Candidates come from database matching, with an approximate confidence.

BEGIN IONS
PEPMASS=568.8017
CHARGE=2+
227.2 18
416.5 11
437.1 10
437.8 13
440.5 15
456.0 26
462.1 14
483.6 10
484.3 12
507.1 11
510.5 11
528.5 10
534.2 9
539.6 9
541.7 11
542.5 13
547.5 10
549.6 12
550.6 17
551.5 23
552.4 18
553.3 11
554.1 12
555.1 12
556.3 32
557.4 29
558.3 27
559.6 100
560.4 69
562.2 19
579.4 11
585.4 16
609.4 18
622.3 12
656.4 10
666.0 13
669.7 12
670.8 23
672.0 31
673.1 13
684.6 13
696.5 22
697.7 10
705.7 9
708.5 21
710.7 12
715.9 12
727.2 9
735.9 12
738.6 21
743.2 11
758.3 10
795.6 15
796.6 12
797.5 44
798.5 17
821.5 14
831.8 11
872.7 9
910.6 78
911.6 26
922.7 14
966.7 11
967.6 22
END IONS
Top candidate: LIITSGDFDR
Chance of being right: 0.50
Next best: LLITSGDFDR, 0.50
Observed mass: 1135.589 Da
Assigned peaks, assuming the first:
* 609.4 = y5
* 696.5 = y6
* 797.5 = y7
* 910.6 = y8
* 456.0 = y8^2
* 227.2 = b2
* 528.5 = b5
* 585.4 = b6
* 510.5 = b5-H2O
* 559.6 = p-H2O^2
* 798.5 = y7 isotope
* 911.6 = y8 isotope

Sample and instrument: The sample analysed here came from Selaginella moellendorffii. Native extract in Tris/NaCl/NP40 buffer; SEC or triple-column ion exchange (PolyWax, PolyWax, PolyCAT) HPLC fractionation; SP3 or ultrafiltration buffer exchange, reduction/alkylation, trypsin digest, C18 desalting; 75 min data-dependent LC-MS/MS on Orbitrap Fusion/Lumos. The sample: run type: fraction series; material: green tissue; extract: native protein extract, size exclusion chromatography; fraction: SEC fraction 05. Protease: trypsin. The peptides were measured on Orbitrap Fusion Lumos. Expect fragment mass errors of up to 0.5 m/z.